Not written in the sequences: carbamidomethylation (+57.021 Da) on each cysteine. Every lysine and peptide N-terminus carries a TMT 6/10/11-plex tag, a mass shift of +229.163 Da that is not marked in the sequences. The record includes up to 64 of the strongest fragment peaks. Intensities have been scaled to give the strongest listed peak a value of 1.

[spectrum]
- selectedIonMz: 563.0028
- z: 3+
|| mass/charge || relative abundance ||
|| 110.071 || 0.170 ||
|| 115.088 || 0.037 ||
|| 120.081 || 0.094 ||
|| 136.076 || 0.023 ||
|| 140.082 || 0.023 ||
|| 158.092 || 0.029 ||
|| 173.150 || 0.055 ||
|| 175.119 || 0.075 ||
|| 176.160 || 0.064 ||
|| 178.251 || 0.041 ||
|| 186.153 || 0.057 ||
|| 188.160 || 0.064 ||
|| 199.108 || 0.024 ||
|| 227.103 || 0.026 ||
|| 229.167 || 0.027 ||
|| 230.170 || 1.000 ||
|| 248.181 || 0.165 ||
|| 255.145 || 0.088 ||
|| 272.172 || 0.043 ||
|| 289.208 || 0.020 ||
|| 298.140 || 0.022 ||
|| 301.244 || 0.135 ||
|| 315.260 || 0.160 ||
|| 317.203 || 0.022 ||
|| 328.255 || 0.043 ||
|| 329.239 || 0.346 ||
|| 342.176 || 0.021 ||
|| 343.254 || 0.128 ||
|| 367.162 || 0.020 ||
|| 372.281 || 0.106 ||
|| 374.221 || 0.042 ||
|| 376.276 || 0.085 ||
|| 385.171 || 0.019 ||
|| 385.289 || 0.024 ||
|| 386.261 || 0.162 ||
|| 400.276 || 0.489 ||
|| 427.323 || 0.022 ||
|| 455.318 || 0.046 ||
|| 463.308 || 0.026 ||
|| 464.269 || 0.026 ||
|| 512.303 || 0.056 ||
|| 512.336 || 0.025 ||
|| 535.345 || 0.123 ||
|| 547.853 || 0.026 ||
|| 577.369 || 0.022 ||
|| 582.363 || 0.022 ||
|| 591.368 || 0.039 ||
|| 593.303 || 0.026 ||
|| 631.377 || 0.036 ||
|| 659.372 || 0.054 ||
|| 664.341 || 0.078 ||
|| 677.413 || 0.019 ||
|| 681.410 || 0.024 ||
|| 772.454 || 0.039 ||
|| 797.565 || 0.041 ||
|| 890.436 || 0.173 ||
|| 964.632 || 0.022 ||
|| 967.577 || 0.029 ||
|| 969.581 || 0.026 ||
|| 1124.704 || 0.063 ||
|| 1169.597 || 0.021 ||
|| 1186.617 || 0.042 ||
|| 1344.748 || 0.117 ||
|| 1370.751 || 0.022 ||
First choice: IPKPEASFSPR, probability 99%
Modifications: only the fixed ones
Theoretical neutral mass: 1685.9870 Da
Precursor error: -0.3 ppm
Backbone bonds with an ion: 7 of 10
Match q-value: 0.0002
Source protein: Inter-alpha-trypsin inhibitor heavy chain H4 (ITIH4, Q14624)
Precursor neutral mass: 1685.987 Da
Assigned peaks:
y1 +R: 175.119
y2 +P: 272.172
y5 +SFS: 593.303
y6 +A: 664.341
y8 +PE: 890.436
y10 +PK: 1344.748
b1 +I: 343.254
b3 +PK: 797.565
b5^2 +PE: 512.336
b6^2 +A: 547.853
b7^2 +S: 591.368
y1-17: 158.092
y2-17: 255.145
y3-17: 342.176
b7-18^2: 582.363
a1: 315.260
int PEA: 298.140
int PEAS: 385.171
int PKPE: 681.410
immonium F: 120.081
cleaved tag: 230.170

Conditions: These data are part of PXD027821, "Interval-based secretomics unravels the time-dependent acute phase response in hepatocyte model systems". Sample source (organism): Homo sapiens. Experimental condition: material: secretome (cell culture supernatant). Digest: trypsin. Which instrument? Q Exactive.